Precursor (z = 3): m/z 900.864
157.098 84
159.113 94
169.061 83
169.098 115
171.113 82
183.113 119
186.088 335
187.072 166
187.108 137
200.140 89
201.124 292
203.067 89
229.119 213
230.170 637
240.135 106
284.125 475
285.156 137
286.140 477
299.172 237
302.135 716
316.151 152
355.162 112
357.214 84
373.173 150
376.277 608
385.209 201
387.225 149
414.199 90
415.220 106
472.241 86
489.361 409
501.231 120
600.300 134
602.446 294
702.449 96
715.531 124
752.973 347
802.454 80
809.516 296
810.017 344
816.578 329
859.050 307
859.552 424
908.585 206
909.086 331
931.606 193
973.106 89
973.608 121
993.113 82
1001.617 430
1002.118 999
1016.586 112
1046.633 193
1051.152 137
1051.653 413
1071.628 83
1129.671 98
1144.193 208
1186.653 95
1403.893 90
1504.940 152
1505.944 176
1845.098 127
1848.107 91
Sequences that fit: {"VSDLGQVGEVVITK[+229.1629]DDTLLLK[+229.1629]": "confident, 99%"}
Molecular formula: C115[13C]8H212N26[15N]2O38; Bond coverage: 19 of 20; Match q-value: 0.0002; Protein match: Heat shock protein 60A (Hsp60A, O02649); Position in protein: 335-355; Organism: Drosophila melanogaster; Precursor neutral mass: 2699.570 Da; Order taken from the database: V1-S2
Matched peaks: 157.10 is int VG, 159.11 is a2, 169.06 is int GE-H2O, 169.10 is b2-H2O, 171.11 is int LG, 186.09 is int GQ, 187.07 is int GE, 187.11 is b2, 201.12 is int DL-CO, 203.07 is int SD, 229.12 is int DL, 230.17 is cleaved tag, 284.13 is b3-H2O, 285.16 is int GQV, 286.14 is int DLG, 299.17 is int LGQ, 302.14 is b3, 316.15 is int SDL, 373.17 is int SDLG, 376.28 is y1, 385.21 is int VGEV, 387.23 is a4, 414.20 is int DLGQ, 415.22 is b4, 472.24 is b5, 489.36 is y2, 600.30 is b6, 602.45 is y3, 702.45 is y8^2, 715.53 is y4, 752.97 is y9^2, 809.52 is y10^2, 810.02 is y10^2 iso1, 816.58 is y5, 859.05 is y11^2, 859.55 is y11^2 iso1, 908.59 is y12^2, 909.09 is y12^2 iso1, 931.61 is y6, 973.11 is y13^2, 973.61 is y13^2 iso1, 993.11 is y14-NH3^2, 1001.62 is y14^2, 1002.12 is y14^2 iso1, 1046.63 is y7, 1051.15 is y15^2, 1403.89 is y8, 1504.94 is y9, 1505.94 is y9 iso1

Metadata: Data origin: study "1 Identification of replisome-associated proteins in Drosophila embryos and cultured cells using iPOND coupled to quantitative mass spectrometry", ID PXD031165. Species sampled: Drosophila melanogaster. Experimental condition: extract: iPOND streptavidin pull-down of EdU-labelled nascent chromatin; multiplexed conditions: EdU pulse and thymidine chase replicates. Cleavage enzyme: trypsin. Fragmentation type: HCD.